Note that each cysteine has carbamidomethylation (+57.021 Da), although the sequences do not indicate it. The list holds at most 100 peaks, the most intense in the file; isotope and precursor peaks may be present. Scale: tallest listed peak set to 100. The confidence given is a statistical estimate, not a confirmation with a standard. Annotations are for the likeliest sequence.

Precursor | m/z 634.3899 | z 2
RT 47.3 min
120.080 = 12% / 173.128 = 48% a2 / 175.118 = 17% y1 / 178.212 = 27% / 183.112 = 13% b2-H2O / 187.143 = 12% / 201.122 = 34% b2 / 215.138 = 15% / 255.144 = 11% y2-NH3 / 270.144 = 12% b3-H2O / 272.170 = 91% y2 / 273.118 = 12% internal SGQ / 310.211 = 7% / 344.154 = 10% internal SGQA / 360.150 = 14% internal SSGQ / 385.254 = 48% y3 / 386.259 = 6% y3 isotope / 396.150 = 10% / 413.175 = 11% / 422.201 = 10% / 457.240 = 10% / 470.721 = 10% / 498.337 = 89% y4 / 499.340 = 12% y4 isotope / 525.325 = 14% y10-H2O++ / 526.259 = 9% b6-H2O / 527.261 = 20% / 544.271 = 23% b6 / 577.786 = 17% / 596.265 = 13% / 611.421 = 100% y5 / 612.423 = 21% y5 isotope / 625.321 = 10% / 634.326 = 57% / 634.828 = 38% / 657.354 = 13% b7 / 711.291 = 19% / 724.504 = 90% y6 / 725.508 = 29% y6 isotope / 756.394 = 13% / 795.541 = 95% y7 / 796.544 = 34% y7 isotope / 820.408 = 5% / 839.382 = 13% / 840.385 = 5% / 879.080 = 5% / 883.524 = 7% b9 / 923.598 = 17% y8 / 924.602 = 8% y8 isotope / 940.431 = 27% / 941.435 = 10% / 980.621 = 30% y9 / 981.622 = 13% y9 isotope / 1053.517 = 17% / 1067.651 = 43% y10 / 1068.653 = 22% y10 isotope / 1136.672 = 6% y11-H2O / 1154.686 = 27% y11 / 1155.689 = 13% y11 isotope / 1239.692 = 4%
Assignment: ISSGQALILIPR
Match confidence: very high, 99%
Not ruled out: none
Elemental formula: C57H102N16O16
Calculated mass: 1266.7660 Da
Precursor mass error: -0.6 ppm
Share of listed intensity explained: 72%
Bond coverage: 11 of 11
Protein match: RemO protein (MSMEG_4962, A0R226)
Neutral mass: 1266.765 Da

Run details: The material is from Mycolicibacterium smegmatis. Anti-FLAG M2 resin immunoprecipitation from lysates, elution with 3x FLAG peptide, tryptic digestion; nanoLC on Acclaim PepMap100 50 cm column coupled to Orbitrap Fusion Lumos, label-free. Sample conditions: material: cells; genotype: ApeB-FLAG; treatment: anhydrotetracycline induction; dose: 10 ng/mL anhydrotetracycline; time: stationary phase (24 h); medium: Middlebrook 7H9 with 0.2% glycerol and 0.05% Tween 80; extract: anti-FLAG immunoprecipitation eluate. For digestion, trypsin was used. Instrument: Orbitrap Fusion Lumos (fragmentation by HCD).